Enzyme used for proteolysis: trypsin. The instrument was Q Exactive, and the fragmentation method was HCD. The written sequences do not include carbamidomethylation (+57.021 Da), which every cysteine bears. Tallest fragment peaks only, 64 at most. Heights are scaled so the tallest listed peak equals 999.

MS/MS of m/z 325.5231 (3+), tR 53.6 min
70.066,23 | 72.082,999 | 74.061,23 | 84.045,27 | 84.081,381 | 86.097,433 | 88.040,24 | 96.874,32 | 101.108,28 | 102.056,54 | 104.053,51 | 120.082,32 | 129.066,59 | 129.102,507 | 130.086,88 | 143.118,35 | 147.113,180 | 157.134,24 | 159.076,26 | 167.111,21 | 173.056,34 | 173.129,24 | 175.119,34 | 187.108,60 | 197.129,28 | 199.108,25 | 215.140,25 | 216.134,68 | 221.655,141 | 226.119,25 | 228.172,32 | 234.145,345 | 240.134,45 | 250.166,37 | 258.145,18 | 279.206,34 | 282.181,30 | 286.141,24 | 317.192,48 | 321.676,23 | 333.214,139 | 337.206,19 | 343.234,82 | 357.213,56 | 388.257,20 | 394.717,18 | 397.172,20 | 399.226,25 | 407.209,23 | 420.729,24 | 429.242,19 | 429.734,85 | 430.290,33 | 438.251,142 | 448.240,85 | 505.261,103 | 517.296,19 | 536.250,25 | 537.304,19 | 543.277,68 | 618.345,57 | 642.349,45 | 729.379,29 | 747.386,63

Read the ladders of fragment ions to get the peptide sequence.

Precursor m/z 325.5231, charge 3+, neutral mass 973.547 Da.

The y series goes from the C-terminus, and its starting value is water plus a proton (19.018):
y1 147.113: +128.095 = K
y2 234.145: +87.032 = S
y3 333.214: +99.069 = V
y4 448.240: +115.026 = D
y5 505.261: +57.021 = G
y6 618.345: +113.084 = L/I
y7 747.386: +129.041 = E
From the final y ion to the whole peptide (MH+): 227.17 = possibly K + V (order not shown)

b-ion series, N-terminus onward, starting at 1.007 (a proton):
b2 228.172: +227.165 = possibly K + V (order not shown)
b3 357.213: +129.041 = E
b? 642.349: +285.136 = possibly E + R, or V + W (order not shown)
Last b -> MH+ - H2O (whole peptide): 314.20 = residues left unassigned

Combined: [227.165 Da]ELGDVSK. These steps give only the mass of each gap. L = Leu or Ile.

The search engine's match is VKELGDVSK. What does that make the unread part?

227.165: VK, 227.163 by calculation
Calculated mass 973.544 Da; observed 973.547 Da.

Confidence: 99%
Matched peaks: 72.082: imm(V), 129.102: y1-H2O, 86.097: imm(L/I), 84.081: imm(K-NH3), 234.145: y2, 147.113: y1, 438.251: y8++, 333.214: y3, 505.261: y5, 130.086: y1-NH3, 448.240: y4, 429.734: y8-NH3++, 216.134: y2-H2O, 747.386: y7, 187.108: internal VS, 618.345: y6, 357.213: b3, 102.056: imm(E), 642.349: b6, 240.134: internal KE-H2O, 173.056: internal GD, 228.172: b2, 729.379: y7-H2O, 101.108: imm(K), 84.045: imm(E-H2O), 88.040: imm(D), 286.141: internal LGD, 74.061: y1++, 321.676: b6++, 167.111: y3++, 429.242: y8-H2O++, 258.145: internal KE